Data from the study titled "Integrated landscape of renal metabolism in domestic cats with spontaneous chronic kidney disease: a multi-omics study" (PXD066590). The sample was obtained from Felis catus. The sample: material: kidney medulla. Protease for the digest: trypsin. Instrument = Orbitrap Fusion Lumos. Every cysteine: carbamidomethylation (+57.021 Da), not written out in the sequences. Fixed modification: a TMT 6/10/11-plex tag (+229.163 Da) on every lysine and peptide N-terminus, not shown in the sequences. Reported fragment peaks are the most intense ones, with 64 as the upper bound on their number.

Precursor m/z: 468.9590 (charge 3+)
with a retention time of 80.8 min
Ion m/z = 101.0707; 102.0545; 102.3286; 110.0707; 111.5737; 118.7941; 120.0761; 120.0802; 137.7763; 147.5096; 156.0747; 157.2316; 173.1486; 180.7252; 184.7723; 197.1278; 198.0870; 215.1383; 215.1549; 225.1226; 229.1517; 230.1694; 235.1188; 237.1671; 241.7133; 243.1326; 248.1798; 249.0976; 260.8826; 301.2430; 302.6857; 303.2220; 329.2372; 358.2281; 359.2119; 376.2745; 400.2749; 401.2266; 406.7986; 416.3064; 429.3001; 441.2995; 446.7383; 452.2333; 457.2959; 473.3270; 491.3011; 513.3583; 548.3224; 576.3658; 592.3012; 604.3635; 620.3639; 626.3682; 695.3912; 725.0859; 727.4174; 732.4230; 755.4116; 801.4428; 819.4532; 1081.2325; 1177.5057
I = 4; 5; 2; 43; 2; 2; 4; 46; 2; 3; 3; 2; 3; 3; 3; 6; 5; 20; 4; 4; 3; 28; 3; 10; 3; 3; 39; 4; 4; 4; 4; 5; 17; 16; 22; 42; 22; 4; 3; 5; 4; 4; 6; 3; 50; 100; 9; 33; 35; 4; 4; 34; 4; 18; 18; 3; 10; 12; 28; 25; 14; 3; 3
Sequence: QVFQSLPK (near certain)
Chemical formula: C60[13C]8H111N13[15N]2O16; Calculated monoisotopic mass: 1403.8542 Da; Precursor mass error: +0.7 ppm; Matched intensity: 47%; From protein: Mitochondrial import inner membrane translocase subunit TIM14 (DNAJC19, A0ABI7YCQ6); Position in protein: 59-66; Species: Felis catus; Residues the ladder does not order: none
Marked peaks: 376.2745: y1; 473.3270: y2; 237.1671: y2^2; 358.2281: b1; 457.2959: b2; 604.3635: b3; 732.4230: b4; 819.4532: b5; 801.4428: b5-18; 429.3001: a2; 576.3658: a3; 101.0707: immonium Q; 120.0802: immonium F; 230.1694: intact tag